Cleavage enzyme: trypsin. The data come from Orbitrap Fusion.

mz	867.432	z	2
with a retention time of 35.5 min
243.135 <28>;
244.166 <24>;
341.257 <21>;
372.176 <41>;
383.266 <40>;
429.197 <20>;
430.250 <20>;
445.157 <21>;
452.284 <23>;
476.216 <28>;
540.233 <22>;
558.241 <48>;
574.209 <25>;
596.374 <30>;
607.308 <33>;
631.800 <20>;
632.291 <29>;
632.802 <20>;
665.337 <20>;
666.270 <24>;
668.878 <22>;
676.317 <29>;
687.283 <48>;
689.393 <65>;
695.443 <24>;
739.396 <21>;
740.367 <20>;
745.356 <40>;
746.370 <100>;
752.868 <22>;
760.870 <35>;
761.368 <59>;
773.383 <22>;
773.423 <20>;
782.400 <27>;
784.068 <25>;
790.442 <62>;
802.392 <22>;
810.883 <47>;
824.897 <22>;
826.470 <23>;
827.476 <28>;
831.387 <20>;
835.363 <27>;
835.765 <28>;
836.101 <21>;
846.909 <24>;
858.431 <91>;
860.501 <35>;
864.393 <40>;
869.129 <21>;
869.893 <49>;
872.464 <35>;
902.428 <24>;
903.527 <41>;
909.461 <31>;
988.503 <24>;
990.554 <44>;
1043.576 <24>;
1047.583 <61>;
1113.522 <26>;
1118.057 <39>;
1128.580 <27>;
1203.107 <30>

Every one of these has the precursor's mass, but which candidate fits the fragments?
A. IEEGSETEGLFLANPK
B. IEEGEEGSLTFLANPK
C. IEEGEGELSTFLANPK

IEEGEEGSLTFLANPK, candidate B. b and y ions that find a matching peak: 8 for A, 13 for B and 10 for C.

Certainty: 0.99
Marked peaks: 244.166 -> y2 +PK | 689.393 -> y6 | 790.442 -> y7 +T | 903.527 -> y8 +L | 990.554 -> y9 +S | 1047.583 -> y10 +G | 746.370 -> y14++ | 810.883 -> y15++ +E | 243.135 -> b2 +IE | 372.176 -> b3 +E | 429.197 -> b4 +G | 558.241 -> b5 +E | 687.283 -> b6 +E | 773.423 -> y7-NH3 | 540.233 -> b5-H2O | 858.431 -> p-H2O++ | 445.157 -> int. EEGE